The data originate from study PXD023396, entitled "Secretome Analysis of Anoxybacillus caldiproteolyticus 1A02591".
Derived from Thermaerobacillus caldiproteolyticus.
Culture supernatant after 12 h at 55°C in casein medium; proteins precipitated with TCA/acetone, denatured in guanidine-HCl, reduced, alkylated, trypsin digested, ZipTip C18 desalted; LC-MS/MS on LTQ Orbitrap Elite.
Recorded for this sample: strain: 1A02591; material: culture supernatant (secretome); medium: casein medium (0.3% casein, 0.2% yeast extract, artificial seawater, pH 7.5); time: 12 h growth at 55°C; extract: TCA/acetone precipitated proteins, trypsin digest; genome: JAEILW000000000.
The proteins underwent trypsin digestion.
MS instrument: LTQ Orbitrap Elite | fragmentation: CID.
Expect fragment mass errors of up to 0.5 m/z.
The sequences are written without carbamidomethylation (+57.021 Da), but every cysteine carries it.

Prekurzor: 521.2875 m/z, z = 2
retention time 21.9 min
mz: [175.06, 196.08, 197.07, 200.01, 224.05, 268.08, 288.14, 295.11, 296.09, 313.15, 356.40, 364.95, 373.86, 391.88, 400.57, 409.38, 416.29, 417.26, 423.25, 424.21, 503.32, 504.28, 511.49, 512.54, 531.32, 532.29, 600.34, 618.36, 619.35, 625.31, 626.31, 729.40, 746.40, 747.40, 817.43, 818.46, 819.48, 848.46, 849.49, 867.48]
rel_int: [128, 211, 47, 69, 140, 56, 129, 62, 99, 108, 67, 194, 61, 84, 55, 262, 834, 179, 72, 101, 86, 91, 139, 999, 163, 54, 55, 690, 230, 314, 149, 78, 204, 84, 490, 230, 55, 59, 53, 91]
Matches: {"[Gln->pyro-Glu]-QLAQSDKIR": "99%"}
PTMs: cyclisation to pyroglutamate on the N-terminus | Chemical formula: C44H76N14O15 | Cleavages seen: 7 of 8 | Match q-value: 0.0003 | Species: Thermaerobacillus caldiproteolyticus | Observed mass: 1040.560 Da | Order not shown by the fragments: Q1-L2
Ion assignments: 512.54 [precursor-H2O++], 416.29 [y3], 618.36 [y5], 817.43 [y7], 409.38 [y7++], 619.35 [y5 iso1], 818.46 [y7 iso1], 746.40 [y6], 417.26 [y3 iso1], 531.32 [y4], 626.31 [b6], 288.14 [y2], 175.06 [y1], 424.21 [b4], 296.09 [b3], 867.48 [b8], 747.40 [y6 iso1], 729.40 [y6-NH3], 373.86 [y6++], 268.08 [a3], 600.34 [y5-H2O], 532.29 [y4 iso1]